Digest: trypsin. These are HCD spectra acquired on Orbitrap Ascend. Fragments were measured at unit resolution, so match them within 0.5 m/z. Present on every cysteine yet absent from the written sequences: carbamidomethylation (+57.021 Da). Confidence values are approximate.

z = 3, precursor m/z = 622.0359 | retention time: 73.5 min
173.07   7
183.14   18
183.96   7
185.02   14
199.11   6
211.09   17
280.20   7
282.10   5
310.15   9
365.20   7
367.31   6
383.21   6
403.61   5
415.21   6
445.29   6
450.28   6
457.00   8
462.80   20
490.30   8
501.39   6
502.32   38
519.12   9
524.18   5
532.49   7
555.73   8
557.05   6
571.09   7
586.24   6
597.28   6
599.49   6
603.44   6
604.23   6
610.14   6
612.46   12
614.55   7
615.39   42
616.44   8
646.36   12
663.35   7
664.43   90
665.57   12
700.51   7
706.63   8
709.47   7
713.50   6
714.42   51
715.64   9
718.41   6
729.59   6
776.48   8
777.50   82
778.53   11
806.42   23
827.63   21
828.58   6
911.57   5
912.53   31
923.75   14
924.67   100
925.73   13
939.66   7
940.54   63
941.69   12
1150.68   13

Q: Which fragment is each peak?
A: 185.02 y1 +R[Label:13C(6)15N(4)], 502.32 y4 +GFL, 615.39 y5 +L, 714.42 y6 +V, 827.63 y7 +L, 924.67 y8 +P, 462.80 y8 2+, 365.20 b3 +R[Label:13C(6)15N(4)]VV, 183.14 b3 2+, 664.43 b6 +PSD, 777.50 b7 +L, 940.54 b8 +Y, 519.12 b9 2+ +P, 1150.68 b10 +L, 280.20 y2-H2O, 646.36 b6-H2O, 616.44 y5 iso1, 665.57 b6 iso1, 778.53 b7 iso1, 828.58 y7 iso1, 925.73 y8 iso1, 941.69 b8 iso1

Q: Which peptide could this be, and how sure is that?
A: R[Label:13C(6)15N(4)]VVPSDLYPLVLGFLR[Label:13C(6)15N(4)]
Certainty: 0.99